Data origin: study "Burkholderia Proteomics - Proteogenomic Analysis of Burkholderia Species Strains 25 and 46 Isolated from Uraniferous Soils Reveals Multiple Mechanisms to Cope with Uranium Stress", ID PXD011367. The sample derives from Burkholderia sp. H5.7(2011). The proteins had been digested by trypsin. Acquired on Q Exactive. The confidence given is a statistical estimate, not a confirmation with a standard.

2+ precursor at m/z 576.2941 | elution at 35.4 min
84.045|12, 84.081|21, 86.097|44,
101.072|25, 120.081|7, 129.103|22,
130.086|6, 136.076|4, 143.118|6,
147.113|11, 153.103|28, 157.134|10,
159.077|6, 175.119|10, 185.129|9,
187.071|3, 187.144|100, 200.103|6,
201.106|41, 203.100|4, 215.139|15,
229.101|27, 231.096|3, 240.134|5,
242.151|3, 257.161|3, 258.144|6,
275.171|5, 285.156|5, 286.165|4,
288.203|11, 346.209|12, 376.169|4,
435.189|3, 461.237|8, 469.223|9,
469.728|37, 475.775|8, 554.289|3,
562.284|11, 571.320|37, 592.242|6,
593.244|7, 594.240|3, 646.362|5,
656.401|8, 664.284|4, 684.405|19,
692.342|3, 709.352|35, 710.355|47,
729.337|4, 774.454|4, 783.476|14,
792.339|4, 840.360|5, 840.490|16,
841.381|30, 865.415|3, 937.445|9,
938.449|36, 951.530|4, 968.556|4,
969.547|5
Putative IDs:
1. TLPMFTDAQK (0.99)
Modified residues: none
Formula: C51H82N12O16S
Calculated mass: 1150.5692 Da
Error: +3.8 ppm
Measured neutral mass: 1150.574 Da
Order not shown by the fragments: T1-L2, P3-M4
Peak assignments: 187.144 is a2, 86.097 is imm(L/I), 709.352 is y6, 101.072 is imm(Q), 129.103 is y1-H2O, 84.081 is imm(K-NH3), 215.139 is b2, 84.045 is imm(Q-NH3), 346.209 is y3, 562.284 is y5, 147.113 is y1, 469.223 is y8²⁺, 937.445 is y8, 461.237 is y4, 120.081 is imm(F), 130.086 is y1-NH3, 592.242 is internal PMFTD, 258.144 is y2-NH3, 275.171 is y2, 376.169 is internal PMF, 257.161 is y2-H2O, 435.189 is internal FTDA